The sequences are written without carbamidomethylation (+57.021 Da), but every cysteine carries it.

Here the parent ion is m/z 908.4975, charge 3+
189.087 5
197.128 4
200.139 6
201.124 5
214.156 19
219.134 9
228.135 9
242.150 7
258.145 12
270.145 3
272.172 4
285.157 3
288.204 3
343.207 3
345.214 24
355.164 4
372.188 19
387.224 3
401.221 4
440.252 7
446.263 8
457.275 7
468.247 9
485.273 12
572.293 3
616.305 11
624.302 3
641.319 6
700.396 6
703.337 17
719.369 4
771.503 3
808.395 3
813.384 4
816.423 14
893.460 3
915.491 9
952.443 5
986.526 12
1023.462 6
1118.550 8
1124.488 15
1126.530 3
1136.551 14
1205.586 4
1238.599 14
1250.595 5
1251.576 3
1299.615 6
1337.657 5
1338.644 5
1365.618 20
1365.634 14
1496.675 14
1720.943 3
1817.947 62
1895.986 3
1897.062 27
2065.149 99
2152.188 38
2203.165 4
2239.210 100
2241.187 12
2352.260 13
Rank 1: SGLNISSPAPFGRPGQTIGDVLLTPTK 90%
Elemental formula: C121H199N33O38 | Theoretical neutral mass: 2722.4654 Da | Backbone bonds with an ion: 9 of 26 | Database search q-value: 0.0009 | Measured neutral mass: 2722.471 Da | Order not fixed by the main ion series: S1-L3, P8-A9, P10-D20, V21-L23, P25-K27
Interpreted peaks: int. LN-CO at 200.139, int. IS at 201.124, int. LN at 228.135, b3 at 258.145, int. GLN at 285.157, y3 at 345.214, b4-NH3 at 355.164, b4 at 372.188, y4 at 446.263, a5 at 457.275, b5-NH3 at 468.247, b5 at 485.273, y7 at 771.503, y18 at 1897.062, y20 at 2065.149, y21 at 2152.188, y22 at 2239.210

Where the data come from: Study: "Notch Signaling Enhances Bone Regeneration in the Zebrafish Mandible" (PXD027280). Taxonomy: Danio rerio. Digest: trypsin. The measurements were made on Q Exactive HF. Processing: isotope clusters collapsed and converted to charge 1; other peaks left as measured.